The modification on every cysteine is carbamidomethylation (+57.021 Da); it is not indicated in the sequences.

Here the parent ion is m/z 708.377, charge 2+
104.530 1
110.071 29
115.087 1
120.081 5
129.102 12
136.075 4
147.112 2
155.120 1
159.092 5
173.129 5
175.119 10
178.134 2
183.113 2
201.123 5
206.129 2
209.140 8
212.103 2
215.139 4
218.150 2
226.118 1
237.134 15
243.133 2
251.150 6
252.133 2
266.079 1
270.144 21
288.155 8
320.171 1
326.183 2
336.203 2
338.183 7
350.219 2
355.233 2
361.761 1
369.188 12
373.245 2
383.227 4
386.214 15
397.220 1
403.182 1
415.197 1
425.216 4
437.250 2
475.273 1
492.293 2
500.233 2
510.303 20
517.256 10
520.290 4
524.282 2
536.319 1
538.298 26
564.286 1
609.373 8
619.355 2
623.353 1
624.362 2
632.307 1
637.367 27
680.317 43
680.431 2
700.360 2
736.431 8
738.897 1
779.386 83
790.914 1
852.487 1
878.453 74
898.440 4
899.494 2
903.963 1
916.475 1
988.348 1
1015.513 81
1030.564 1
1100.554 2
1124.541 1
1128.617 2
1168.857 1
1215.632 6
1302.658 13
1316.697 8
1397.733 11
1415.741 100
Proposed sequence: LSSLHVVYMPNR [0.99]
Formula: C63H102N18O17S
Theoretical neutral mass: 1414.7391 Da
Matched intensity: 86%
Cleavages seen: 10 of 11
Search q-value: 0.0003
Taxon: Nematostella vectensis
Observed mass: 1414.739 Da
Residues the ladder does not order: P10-N11
Peaks accounted for: 110.071 (Imm-H), 136.075 (Imm-Y), 173.129 (a2), 175.119 (y1), 183.113 (b2-H2O), 201.123 (b2), 209.140 (internal HV-CO), 212.103 (internal PN), 237.134 (internal HV), 251.150 (internal LH), 270.144 (b3-H2O), 288.155 (b3), 320.171 (internal SLH-H2O), 336.203 (internal HVV), 338.183 (internal SLH), 350.219 (internal LHV), 369.188 (y3-NH3), 383.227 (b4-H2O), 386.214 (y3), 425.216 (internal SSLH), 437.250 (internal SLHV), 500.233 (y4-NH3), 510.303 (a5), 517.256 (y4), 520.290 (b5-H2O), 538.298 (b5), 609.373 (a6), 619.355 (b6-H2O), 637.367 (b6), 680.317 (y5), 736.431 (b7), 779.386 (y6), 878.453 (y7), 899.494 (b8), 1015.513 (y8), 1215.632 (y10), 1302.658 (y11), 1415.741 (p)

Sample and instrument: The sample originates from Nematostella vectensis. The proteins underwent trypsin digestion. The mass spectrometer used for acquisition was Q Exactive. Processing: isotope clusters collapsed and converted to charge 1; other peaks left as measured.